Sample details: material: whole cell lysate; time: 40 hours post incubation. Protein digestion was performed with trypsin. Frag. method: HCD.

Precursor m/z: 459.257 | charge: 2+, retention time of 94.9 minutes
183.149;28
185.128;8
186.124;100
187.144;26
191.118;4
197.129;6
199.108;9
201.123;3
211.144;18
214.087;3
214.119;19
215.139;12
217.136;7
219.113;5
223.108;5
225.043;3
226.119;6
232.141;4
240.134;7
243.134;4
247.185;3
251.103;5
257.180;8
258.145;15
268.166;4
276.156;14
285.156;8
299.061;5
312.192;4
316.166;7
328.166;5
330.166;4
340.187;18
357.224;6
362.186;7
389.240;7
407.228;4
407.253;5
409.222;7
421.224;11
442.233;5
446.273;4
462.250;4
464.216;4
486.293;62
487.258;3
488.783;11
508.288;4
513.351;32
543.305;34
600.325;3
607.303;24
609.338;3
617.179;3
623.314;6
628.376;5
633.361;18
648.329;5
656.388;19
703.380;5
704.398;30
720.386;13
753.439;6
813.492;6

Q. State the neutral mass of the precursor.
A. In daltons, 916.499, from (m/z − 1.00728) × 2.

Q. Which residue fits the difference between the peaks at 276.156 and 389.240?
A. It works out to 113.084, which fits leucine or isoleucine (L/I) (residue mass 113.084).

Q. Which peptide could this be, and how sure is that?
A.
* NVAFPLEK (confidence 0.99)

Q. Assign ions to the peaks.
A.
| m/z | ion |
|---|---|
| 186.124 | a2 |
| 214.119 | b2 |
| 258.145 | y2-H2O |
| 276.156 | y2 |
| 285.156 | b3 |
| 316.166 | int AFP |
| 340.187 | int PLE |
| 389.240 | y3 |
| 486.293 | y4 |
| 487.258 | int FPLE |
| 633.361 | y5 |
| 704.398 | y6 |
Probably co-isolated: TPIWVM[Oxidation]R/2 at m/z 459.75, with b2 199.108, b3 312.192, y3 421.224, y4 607.303, y5 720.386